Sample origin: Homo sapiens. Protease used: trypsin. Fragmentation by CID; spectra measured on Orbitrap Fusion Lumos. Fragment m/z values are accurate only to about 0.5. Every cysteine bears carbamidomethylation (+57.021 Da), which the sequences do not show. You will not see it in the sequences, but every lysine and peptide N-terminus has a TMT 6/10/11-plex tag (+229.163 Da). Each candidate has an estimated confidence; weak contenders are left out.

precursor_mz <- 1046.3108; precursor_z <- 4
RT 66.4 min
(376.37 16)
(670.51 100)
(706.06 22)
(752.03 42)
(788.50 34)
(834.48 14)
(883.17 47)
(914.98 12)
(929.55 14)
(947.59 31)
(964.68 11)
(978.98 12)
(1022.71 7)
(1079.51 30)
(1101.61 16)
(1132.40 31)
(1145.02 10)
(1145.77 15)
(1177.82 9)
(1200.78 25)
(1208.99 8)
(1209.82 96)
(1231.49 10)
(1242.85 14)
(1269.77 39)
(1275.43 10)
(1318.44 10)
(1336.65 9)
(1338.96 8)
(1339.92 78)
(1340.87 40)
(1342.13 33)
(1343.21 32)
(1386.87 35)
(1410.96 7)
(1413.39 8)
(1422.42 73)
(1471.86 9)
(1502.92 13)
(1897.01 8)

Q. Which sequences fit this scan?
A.
* EEASTSLPTKPTQGASSASEPQEAPPKPAEDK: 99%

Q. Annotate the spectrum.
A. y1 376.37, y8²⁺ 670.51, y9²⁺ 706.06, b10²⁺ 752.03, y5 788.50, b6 834.48, y12²⁺ 883.17, b13²⁺ 914.98, b7-H2O 929.55, b7 947.59, b15²⁺ 978.98, b16²⁺ 1022.71, y25³⁺ 1079.51, b18²⁺ 1101.61, b27³⁺ 1132.40, b19²⁺ 1145.02, y6 1145.77, y19²⁺ 1177.82, b20-H2O²⁺ 1200.78, y29³⁺ 1208.99, b20²⁺ 1209.82, b30³⁺ 1231.49, y7 1242.85, b31³⁺ 1269.77, y31³⁺ 1275.43, y8 1339.92, b23²⁺ 1386.87, y9 1410.96, b24-H2O²⁺ 1413.39, b24²⁺ 1422.42, b10 1502.92

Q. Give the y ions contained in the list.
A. y1, y5, y6, y7, y8, y9, y12, y19, y25, y29 and y31.

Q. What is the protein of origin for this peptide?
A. Putative lipid scramblase CLPTM1 (CLPTM1, O96005), residues 635 to 666.